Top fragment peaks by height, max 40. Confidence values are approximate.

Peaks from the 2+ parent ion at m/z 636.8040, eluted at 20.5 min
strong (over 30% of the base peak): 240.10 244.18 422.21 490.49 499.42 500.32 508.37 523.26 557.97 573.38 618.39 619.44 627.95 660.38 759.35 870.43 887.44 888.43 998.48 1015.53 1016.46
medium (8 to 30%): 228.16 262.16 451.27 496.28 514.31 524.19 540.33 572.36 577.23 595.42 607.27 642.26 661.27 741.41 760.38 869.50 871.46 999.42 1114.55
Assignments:
b3-H2O+: 240.10
y2+: 262.16
y3+: 422.21
b5-H2O+: 496.28
y8++: 508.37
b5+: 514.31
y4+: 523.26
y4+ isotope: 524.19
y9++: 557.97
b6-H2O+: 595.42
precursor-H2O++: 627.95
y5-H2O+: 642.26
y5+: 660.38
y5+ isotope: 661.27
y6-H2O+: 741.41
y6+: 759.35
y6+ isotope: 760.38
y7-H2O+: 869.50
y7+: 887.44
y7+ isotope: 888.43
y8+: 1015.53
y8+ isotope: 1016.46
y9+: 1114.55
Top hit: GTVQQVHTC(cam)DK
Confidence in the match: very strong
Competing matches: none in contention
Elemental formula: C51H85N17O19S
Calculated monoisotopic mass: 1271.5928 Da
Bonds covered: 8 of 10
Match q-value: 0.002
Precursor neutral mass: 1271.593 Da
Order not shown by the fragments: G1-T2, D10-K11

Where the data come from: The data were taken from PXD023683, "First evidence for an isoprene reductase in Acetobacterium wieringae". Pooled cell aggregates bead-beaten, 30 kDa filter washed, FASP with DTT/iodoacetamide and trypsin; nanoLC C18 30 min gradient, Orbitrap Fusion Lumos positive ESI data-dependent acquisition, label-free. Sample details: organism: enrichment culture (Acetobacterium wieringae and Comamonas sp.); material: cells; medium: H2/bicarbonate minimal medium; treatment: isoprene; time: 10 days. Digested with trypsin. Fragmentation by HCD; spectra measured on Orbitrap Fusion Lumos. Fragment masses are of low resolution, good to about 0.5 m/z.